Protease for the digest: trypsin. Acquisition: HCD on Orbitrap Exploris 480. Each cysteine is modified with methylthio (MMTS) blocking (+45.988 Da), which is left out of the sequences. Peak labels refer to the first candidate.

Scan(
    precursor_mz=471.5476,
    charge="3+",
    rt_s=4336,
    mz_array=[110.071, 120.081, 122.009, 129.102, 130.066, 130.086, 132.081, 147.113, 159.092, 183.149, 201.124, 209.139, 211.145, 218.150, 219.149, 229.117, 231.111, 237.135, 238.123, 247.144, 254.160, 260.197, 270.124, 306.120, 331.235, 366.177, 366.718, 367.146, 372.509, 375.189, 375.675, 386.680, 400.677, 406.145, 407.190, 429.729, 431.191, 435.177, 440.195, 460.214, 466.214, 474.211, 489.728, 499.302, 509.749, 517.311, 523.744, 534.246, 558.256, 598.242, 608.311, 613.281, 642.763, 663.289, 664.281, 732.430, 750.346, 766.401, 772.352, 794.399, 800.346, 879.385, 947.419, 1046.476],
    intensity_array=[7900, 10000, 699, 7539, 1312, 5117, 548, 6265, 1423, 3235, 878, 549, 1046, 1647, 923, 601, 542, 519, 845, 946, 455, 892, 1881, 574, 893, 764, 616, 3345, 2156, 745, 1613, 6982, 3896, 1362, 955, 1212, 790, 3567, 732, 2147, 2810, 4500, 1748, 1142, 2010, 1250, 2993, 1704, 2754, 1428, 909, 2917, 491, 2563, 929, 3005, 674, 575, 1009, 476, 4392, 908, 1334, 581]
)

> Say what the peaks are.
mz,ion
147.11,y(1) +K
218.15,y(2) +A
367.15,y(3) +C
466.21,y(4) +V
613.28,y(5) +F
750.35,y(6) +H
375.68,y(6)++
879.39,y(7) +E
440.20,y(7)++
489.73,y(8)++ +V
558.26,y(9)++ +H
372.51,y(9)+++
435.18,b(3) +(pyro)-QWH
534.25,b(4) +V
663.29,b(5) +E
800.35,b(6) +H
400.68,b(6)++
947.42,b(7) +F
474.21,b(7)++
1046.48,b(8) +V
523.74,b(8)++
598.24,b(9)++ +C
129.10,y(1)-H2O
130.09,y(1)-NH3
201.12,y(2)-NH3
431.19,y(7)-H2O++
270.12,a(2)
772.35,a(6)
209.14,internal HV-CO
219.15,internal FV-CO
229.12,internal VE
237.14,internal HV
247.14,internal FV
366.18,internal HVE
110.07,imm(H)
120.08,imm(F)
159.09,imm(W)

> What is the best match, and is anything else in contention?
(pyro)-QWHVEHFVCAK
ID confidence: confident, 99%